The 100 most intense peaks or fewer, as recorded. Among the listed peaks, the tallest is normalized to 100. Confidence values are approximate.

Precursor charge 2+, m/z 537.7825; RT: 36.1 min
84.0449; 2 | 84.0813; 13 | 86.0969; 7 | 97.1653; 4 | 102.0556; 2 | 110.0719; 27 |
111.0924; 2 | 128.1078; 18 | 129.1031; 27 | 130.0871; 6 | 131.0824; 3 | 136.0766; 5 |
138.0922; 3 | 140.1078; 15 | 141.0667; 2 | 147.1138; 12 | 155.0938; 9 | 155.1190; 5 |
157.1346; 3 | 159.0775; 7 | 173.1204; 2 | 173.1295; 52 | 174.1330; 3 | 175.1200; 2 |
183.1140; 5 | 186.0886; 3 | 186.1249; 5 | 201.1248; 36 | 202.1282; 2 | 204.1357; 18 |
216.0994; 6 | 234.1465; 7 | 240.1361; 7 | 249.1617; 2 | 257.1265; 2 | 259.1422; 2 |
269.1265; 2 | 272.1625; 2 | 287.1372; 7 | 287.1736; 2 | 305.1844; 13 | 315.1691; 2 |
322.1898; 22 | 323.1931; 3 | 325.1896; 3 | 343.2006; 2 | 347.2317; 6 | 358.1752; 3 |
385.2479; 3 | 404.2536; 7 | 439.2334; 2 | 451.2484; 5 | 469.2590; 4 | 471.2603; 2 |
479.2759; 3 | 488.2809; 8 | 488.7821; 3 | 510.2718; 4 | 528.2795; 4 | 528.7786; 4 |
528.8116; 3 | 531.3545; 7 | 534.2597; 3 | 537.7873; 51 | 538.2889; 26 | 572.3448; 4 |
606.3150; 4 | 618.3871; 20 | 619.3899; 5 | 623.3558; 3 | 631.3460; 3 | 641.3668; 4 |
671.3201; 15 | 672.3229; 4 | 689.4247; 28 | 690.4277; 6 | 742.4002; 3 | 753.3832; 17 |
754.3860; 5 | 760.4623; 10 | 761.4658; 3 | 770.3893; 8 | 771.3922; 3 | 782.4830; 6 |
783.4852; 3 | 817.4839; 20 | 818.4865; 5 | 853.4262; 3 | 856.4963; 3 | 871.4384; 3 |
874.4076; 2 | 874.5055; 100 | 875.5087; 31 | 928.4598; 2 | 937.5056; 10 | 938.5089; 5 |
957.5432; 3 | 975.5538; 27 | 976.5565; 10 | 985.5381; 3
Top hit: HK[Propionyl]FSDVTGK
Probability correct: 90%
Competing matches: -
Modified residues: propionylation on K2
Chemical formula: C48H75N13O15
Monoisotopic mass: 1073.5506 Da
Mass error: -0.1 ppm
Bond coverage: 7 of 8
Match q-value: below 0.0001
Species: Homo sapiens
Observed mass: 1073.550 Da
Residues the ladder does not order: S4-D5
Peak annotations: K-NH3 immonium 84.0813, H immonium 110.0719, y(1)-H2O 129.1031, y(1)-NH3 130.0871, y(1) 147.1138, y(2)-H2O 186.1249, y(2) 204.1357, y(3)-H2O 287.1736, y(3) 305.1844, b(2) 322.1898, b(2) M+1 323.1931, y(4) 404.2536, b(3)-H2O 451.2484, b(3) 469.2590, p-H2O++ 528.7786, internal K[Propionyl]FSD 534.2597, p++ 537.7873, p++ M+1 538.2889, y(6) 606.3150, b(5) 671.3201, b(5) M+1 672.3229, y(7) 753.3832, y(7) M+1 754.3860, b(6) 770.3893, b(6) M+1 771.3922, b(7)-H2O 853.4262, b(7) 871.4384, b(8) 928.4598, y(8) 937.5056, y(8) M+1 938.5089

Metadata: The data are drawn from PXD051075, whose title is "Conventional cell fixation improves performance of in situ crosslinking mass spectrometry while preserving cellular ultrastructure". Organisms in this study: Escherichia coli and Homo sapiens. Conditions of this sample: strain: A549; material: cells; treatment: 4% formaldehyde fixation; dose: 1 mM labeling reagent; time: 30 min labeling; medium: Ham's F-12K with 10% FBS. Enzyme: trypsin. Note that the data were acquired on Orbitrap Eclipse with HCD fragmentation.